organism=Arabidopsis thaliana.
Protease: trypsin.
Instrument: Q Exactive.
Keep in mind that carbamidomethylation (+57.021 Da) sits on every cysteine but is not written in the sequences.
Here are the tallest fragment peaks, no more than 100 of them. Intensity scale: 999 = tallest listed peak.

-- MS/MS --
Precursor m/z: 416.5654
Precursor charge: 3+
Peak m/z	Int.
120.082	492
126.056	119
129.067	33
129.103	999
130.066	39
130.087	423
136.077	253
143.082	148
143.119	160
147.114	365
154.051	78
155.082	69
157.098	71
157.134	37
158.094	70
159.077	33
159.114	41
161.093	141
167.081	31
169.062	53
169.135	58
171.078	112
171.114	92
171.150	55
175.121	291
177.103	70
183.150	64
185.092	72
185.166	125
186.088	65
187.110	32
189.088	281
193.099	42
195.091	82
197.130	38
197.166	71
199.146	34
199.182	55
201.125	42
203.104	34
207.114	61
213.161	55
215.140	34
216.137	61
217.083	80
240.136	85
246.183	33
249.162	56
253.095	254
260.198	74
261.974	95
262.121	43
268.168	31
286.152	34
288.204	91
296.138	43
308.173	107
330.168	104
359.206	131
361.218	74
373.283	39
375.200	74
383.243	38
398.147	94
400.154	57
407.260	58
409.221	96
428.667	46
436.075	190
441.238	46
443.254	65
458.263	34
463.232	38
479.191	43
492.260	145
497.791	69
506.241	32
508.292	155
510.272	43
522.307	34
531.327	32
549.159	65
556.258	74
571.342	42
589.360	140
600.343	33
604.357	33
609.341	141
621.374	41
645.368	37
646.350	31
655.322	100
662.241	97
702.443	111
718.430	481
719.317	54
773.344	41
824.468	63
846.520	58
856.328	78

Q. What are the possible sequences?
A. SEGQKPIFSVR
Estimated confidence: 99%

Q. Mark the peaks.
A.
immonium F	120.082
y1-NH3	158.094
y1	175.121
a2	189.088
b2	217.083
y3	361.218
y4	508.292
y5-NH3	604.357
y5	621.374
y6	718.430
y7	846.520

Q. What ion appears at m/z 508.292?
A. The ion observed at m/z 508.292 is y4. It represents the last 4 residues (FSVR), charge 1+.